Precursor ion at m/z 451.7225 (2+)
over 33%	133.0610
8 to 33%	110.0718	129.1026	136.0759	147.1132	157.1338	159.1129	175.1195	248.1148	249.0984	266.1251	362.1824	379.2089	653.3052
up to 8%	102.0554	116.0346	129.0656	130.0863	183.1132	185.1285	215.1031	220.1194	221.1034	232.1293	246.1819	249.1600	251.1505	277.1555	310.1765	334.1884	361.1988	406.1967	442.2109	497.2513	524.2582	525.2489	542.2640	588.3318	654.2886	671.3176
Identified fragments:
mz,ion
133.0610,y1 +N
232.1293,y2 +V
266.1251,b2 +QH
379.2089,b3 +L
671.3176,b5 +YE
116.0346,y1-NH3
215.1031,y2-NH3
248.1148,b2-H2O
249.0984,b2-NH3
361.1988,b3-H2O
362.1824,b3-NH3
524.2582,b4-H2O
525.2489,b4-NH3
653.3052,b5-H2O
654.2886,b5-NH3
249.1600,int(LY-CO)
251.1505,int(HL)
277.1555,int(LY)
406.1967,int(LYE)
102.0554,imm. E
110.0718,imm. H
136.0759,imm. Y
Top candidate: QHLYEVN - very strong, 99%
Modified residues: none; Calculated mass: 901.4294 Da; Error: +1.2 ppm; Matched intensity: 73%; Source protein: Aspartate ammonia-lyase (ansB, P26899); Protein positions: 223-229; Specificity: one end was not made by the enzyme; Stretches of unproven order: Q1-H2, Y4-E5

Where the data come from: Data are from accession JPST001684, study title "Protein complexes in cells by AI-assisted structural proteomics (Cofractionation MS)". The sample is from Bacillus subtilis subsp. subtilis str. 168. The sample: strain: 168. enzyme=trypsin. Data were collected on Q Exactive.